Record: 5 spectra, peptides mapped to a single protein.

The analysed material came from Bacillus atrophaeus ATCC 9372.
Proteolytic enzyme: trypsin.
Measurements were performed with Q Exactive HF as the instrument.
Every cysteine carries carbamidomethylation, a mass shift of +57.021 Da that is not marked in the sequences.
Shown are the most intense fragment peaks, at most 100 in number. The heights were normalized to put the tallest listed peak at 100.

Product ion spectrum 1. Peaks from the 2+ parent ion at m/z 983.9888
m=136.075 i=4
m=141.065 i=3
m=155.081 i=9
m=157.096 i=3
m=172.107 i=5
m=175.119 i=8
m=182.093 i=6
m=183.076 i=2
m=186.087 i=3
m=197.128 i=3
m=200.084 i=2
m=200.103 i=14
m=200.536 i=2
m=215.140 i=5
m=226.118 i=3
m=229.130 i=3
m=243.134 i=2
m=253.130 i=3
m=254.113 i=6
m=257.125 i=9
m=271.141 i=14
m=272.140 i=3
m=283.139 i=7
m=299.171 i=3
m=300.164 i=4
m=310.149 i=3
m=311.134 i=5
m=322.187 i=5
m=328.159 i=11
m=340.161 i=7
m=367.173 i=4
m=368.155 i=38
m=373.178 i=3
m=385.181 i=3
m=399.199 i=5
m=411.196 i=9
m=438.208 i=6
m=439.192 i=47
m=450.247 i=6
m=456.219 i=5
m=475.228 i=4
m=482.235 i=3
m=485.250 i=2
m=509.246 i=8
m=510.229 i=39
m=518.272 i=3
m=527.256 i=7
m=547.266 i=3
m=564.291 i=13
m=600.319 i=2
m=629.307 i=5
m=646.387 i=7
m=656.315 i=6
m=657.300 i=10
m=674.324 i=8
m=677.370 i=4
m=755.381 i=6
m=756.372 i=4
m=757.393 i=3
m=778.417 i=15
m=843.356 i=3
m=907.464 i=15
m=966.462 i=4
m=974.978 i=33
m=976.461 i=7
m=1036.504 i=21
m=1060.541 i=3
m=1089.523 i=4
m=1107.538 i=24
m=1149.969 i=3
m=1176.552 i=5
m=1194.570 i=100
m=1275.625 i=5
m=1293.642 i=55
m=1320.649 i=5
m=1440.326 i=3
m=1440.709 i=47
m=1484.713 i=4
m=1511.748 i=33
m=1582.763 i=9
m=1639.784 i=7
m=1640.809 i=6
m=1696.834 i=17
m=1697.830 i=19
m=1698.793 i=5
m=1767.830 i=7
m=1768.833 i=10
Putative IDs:
* QAAGGAAFVSAEETLNQFR	0.99
Ions assigned:
| m/z | ion |
|---|---|
| 172.107 | a2 |
| 175.119 | y1 |
| 182.093 | b2-H2O |
| 183.076 | b2-NH3 |
| 186.087 | int. AGG |
| 197.128 | int. TL-H2O |
| 200.103 | b2 |
| 215.140 | int. TL |
| 253.130 | b3-H2O |
| 254.113 | b3-NH3 |
| 257.125 | int. AAGG |
| 271.141 | b3 |
| 300.164 | a4 |
| 310.149 | b4-H2O |
| 311.134 | b4-NH3 |
| 322.187 | y2 |
| 328.159 | b4 |
| 367.173 | b5-H2O |
| 368.155 | b5-NH3 |
| 385.181 | b5 |
| 438.208 | b6-H2O |
| 439.192 | b6-NH3 |
| 450.247 | y3 |
| 456.219 | b6 |
| 509.246 | b7-H2O |
| 510.229 | b7-NH3 |
| 527.256 | b7 |
| 547.266 | y4-NH3 |
| 564.291 | y4 |
| 656.315 | b8-H2O |
| 657.300 | b8-NH3 |
| 674.324 | b8 |
| 677.370 | y5 |
| 755.381 | b9-H2O |
| 756.372 | y13++ |
| 778.417 | y6 |
| 907.464 | y7 |
| 974.978 | prec-H2O++ |
| 1036.504 | y8 |
| 1089.523 | y9-H2O |
| 1107.538 | y9 |
| 1176.552 | y10-H2O |
| 1194.570 | y10 |
| 1275.625 | y11-H2O |
| 1293.642 | y11 |
| 1440.709 | y12 |
| 1511.748 | y13 |
| 1582.763 | y14 |
| 1639.784 | y15 |
| 1696.834 | y16 |
| 1697.830 | y16 13C |

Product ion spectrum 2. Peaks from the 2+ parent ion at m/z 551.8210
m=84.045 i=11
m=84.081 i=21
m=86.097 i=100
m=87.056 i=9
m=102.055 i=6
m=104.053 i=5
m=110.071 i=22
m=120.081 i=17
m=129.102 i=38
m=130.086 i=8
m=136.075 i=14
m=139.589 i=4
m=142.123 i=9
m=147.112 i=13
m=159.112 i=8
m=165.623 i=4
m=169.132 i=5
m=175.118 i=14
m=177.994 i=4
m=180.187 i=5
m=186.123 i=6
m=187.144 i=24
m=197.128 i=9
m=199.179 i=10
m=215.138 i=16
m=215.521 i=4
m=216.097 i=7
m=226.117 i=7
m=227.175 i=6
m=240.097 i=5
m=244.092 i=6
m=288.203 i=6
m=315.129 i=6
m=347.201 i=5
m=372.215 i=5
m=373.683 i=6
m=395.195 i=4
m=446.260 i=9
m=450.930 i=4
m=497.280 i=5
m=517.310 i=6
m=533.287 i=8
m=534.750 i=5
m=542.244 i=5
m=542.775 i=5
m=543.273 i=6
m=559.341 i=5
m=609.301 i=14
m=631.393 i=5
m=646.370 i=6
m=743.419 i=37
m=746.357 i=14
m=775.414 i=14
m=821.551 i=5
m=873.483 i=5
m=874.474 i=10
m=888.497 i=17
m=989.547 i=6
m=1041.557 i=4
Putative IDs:
* ITIDTLAVEK	0.99
Ions assigned:
| m/z | ion |
|---|---|
| 84.045 | immonium E-H2O |
| 84.081 | immonium K-NH3 |
| 86.097 | immonium L/I |
| 102.055 | immonium E |
| 129.102 | y1-H2O |
| 130.086 | y1-NH3 |
| 147.112 | y1 |
| 187.144 | a2 |
| 197.128 | b2-H2O |
| 215.138 | b2 |
| 446.260 | y4 |
| 559.341 | y5 |
| 775.414 | y7 |
| 888.497 | y8 |
| 989.547 | y9 |

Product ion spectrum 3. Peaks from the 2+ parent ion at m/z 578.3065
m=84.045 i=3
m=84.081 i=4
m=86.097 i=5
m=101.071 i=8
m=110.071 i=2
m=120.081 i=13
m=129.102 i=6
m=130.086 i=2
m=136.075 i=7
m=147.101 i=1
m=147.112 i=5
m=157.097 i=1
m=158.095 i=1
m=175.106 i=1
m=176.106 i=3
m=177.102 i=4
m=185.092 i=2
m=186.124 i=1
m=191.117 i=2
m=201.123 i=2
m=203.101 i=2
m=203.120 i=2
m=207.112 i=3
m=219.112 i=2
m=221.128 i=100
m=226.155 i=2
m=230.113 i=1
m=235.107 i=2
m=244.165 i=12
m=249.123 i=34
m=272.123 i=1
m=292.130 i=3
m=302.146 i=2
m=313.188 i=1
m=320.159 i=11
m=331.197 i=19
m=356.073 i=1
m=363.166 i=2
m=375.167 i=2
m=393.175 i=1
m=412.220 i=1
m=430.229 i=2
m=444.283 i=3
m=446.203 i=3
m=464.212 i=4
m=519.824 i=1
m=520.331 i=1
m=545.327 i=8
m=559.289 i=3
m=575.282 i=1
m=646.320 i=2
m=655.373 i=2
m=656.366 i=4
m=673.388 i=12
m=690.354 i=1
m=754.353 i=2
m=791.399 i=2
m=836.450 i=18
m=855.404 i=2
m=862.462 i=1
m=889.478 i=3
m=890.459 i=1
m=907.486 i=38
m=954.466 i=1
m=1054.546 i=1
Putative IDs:
* TFAYQTISPK	0.99
Ions assigned:
| m/z | ion |
|---|---|
| 84.045 | immonium Q-NH3 |
| 84.081 | immonium K-NH3 |
| 86.097 | immonium L/I |
| 101.071 | immonium Q |
| 120.081 | immonium F |
| 129.102 | y1-H2O |
| 130.086 | y1-NH3 |
| 136.075 | immonium Y |
| 147.112 | y1 |
| 157.097 | int. SP-CO |
| 185.092 | int. SP |
| 191.117 | int. FA-CO |
| 201.123 | int. IS |
| 207.112 | int. AY-CO |
| 219.112 | int. FA |
| 221.128 | a2 |
| 226.155 | y2-H2O |
| 230.113 | int. QT |
| 235.107 | int. AY |
| 244.165 | y2 |
| 249.123 | b2 |
| 292.130 | int. YQ |
| 302.146 | b3-H2O |
| 313.188 | y3-H2O |
| 320.159 | b3 |
| 331.197 | y3 |
| 363.166 | int. AYQ |
| 375.167 | int. YQT-H2O |
| 393.175 | int. YQT |
| 430.229 | int. QTIS |
| 444.283 | y4 |
| 464.212 | int. AYQT |
| 545.327 | y5 |
| 655.373 | y6-H2O |
| 656.366 | y6-NH3 |
| 673.388 | y6 |
| 836.450 | y7 |
| 889.478 | y8-H2O |
| 890.459 | y8-NH3 |
| 907.486 | y8 |
| 1054.546 | y9 |

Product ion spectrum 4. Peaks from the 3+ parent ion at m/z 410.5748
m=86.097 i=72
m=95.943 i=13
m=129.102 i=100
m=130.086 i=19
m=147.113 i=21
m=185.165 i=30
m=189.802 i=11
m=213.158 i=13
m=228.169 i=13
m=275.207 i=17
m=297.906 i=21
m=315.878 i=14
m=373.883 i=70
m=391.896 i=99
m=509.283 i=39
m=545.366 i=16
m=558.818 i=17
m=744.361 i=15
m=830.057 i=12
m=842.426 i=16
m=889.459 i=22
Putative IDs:
* LVKDQEEIKK	0.99
Ions assigned:
| m/z | ion |
|---|---|
| 86.097 | immonium L/I |
| 129.102 | y1-H2O |
| 130.086 | y1-NH3 |
| 147.113 | y1 |
| 185.165 | a2 |
| 213.158 | b2 |
| 228.169 | int. VK |
| 275.207 | y2 |
| 509.283 | y8++ |
| 558.818 | y9++ |
| 842.426 | b7 |
| 889.459 | y7 |

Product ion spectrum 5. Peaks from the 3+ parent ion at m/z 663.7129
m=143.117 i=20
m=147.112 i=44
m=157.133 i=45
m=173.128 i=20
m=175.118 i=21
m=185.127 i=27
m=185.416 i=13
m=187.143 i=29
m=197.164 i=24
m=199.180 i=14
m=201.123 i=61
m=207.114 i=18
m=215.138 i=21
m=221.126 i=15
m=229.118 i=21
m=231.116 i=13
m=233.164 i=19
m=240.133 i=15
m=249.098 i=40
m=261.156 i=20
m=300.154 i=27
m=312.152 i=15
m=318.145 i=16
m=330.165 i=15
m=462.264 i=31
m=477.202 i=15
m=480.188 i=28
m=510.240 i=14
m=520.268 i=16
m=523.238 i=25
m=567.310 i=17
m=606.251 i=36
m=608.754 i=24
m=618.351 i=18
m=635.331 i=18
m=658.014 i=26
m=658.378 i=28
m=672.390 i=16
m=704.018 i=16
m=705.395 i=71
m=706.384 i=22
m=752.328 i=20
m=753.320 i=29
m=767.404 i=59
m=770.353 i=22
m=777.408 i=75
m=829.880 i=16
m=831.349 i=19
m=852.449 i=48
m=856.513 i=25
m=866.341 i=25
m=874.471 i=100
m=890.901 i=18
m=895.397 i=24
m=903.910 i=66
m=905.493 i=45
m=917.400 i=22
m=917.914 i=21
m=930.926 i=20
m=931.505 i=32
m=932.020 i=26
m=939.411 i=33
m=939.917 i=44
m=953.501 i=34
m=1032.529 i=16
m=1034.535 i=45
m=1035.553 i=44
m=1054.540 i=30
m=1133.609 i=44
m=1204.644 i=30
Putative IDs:
* KITIDTLAVEKDSISLSR	0.98
Ions assigned:
| m/z | ion |
|---|---|
| 175.118 | y1 |
| 300.154 | int. AVE |
| 312.152 | int. TID-H2O |
| 330.165 | int. TID |
| 462.264 | y4 |
| 567.310 | y10++ |
| 672.390 | b6 |
| 767.404 | y14++ |
| 777.408 | y7 |
| 856.513 | b8 |
| 874.471 | y16++ |
| 905.493 | y8 |
| 1034.535 | y9 |
| 1133.609 | y10 |
| 1204.644 | y11 |

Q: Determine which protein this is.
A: Xaa-Pro dipeptidase (BATR1942_04690, A0ABM5LVU1).

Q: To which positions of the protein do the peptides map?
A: KITIDTLAVEKDSISLSR (94-111), ITIDTLAVEK (95-104), QAAGGAAFVSAEETLNQFR (117-135), LVKDQEEIKK (136-145), TFAYQTISPK (237-246).

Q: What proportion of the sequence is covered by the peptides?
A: covered=57; length=364 residues; coverage=16%